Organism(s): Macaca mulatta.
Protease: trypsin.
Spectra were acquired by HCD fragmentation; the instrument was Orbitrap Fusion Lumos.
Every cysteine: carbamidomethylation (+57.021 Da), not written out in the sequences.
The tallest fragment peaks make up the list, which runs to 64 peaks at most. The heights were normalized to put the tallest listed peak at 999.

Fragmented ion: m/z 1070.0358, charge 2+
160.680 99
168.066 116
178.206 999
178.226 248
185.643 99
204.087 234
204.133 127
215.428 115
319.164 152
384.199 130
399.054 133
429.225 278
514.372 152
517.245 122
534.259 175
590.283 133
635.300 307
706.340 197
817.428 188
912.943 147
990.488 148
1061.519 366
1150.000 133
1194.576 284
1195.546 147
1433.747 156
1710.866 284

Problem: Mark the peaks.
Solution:
- 204.133: y2
- 319.164: y3
- 429.225: b3
- 534.259: y5
- 635.300: y6
- 706.340: y7
- 817.428: b6
- 912.943: y17 2+
- 990.488: y10
- 1061.519: p-NH3 2+
- 1194.576: y12
- 1433.747: b12
- 1710.866: y16

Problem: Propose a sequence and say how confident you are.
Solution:
#1 KWNPYKQGFGNIATNTDGK (confidence 99%)